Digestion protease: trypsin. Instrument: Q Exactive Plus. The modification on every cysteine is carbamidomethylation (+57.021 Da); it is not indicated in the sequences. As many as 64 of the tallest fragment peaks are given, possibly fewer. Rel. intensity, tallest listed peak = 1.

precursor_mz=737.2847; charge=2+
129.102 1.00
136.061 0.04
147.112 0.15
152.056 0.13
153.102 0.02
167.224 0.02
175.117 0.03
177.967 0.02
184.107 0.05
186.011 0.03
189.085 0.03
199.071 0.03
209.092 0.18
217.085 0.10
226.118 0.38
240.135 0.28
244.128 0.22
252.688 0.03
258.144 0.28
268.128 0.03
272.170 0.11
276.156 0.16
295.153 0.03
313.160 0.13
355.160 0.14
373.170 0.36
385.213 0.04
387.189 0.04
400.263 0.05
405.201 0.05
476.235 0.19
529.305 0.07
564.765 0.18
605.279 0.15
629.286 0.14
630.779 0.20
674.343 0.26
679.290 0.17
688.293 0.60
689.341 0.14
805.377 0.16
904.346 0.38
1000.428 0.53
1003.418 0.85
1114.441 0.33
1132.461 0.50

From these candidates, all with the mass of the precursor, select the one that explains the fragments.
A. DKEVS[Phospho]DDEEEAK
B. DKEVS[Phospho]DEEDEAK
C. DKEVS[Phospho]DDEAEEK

Best fit: C
Matched b and y ions: 5 for A, 3 for B and 7 for C.

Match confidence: 99%
Ion assignments:
ion	m/z
y1-H2O	129.102
y1	147.112
b2-H2O	226.118
b2	244.128
y2-H2O	258.144
y2	276.156
b3-H2O	355.160
b3	373.170
y3-H2O	387.189
y3	405.201
y4	476.235
y5	605.279
y11-H3PO4^2	630.779
precursor-H3PO4^2	688.293
y8-H3PO4	904.346
y9-H3PO4	1003.418
y10-H3PO4	1132.461